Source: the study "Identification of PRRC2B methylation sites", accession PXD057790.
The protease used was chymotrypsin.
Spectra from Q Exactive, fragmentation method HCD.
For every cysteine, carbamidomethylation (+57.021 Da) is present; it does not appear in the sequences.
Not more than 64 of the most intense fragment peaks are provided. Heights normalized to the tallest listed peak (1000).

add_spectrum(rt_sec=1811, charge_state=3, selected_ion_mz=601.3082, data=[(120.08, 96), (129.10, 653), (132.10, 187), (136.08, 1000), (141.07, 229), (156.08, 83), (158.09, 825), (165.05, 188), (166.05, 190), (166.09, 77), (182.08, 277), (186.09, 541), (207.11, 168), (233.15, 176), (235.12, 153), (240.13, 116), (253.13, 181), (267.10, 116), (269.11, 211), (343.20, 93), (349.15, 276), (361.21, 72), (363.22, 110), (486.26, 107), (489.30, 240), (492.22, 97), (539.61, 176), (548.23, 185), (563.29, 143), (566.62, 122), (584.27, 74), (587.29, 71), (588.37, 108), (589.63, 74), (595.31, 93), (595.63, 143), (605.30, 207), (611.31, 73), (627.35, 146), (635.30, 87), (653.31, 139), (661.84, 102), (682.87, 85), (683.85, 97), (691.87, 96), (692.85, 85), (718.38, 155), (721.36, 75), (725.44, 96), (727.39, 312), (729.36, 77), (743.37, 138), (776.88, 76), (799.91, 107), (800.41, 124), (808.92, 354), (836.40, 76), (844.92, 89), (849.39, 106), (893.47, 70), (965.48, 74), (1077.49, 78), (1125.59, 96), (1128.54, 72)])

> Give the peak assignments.
y1 +L at 132.10 | y2 +T at 233.15 | y3 +Q at 361.21 | y4 +K at 489.30 | y5 +V at 588.37 | y6²⁺ +H at 363.22 | y10 at 1125.59 | y10²⁺ at 563.29 | y11²⁺ +K at 627.35 | y12²⁺ +E at 691.87 | y13²⁺ +A at 727.39 | y14²⁺ +Y at 808.92 | y14³⁺ at 539.61 | b2 +NA at 186.09 | b3 +Y at 349.15 | b10 at 1077.49 | b13²⁺ +HVK at 721.36 | y3-H2O at 343.20 | y12-H2O²⁺ at 682.87 | y13-H2O²⁺ at 718.38 | y14-H2O²⁺ at 799.91 | a2 at 158.09 | prec-H2O³⁺ at 595.31 | prec-NH3³⁺ at 595.63 | imm Y at 136.08 | y14-H2O²⁺ isotope at 800.41

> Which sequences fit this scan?
#1 NAYAEKGDIDHVKQTL | 0.99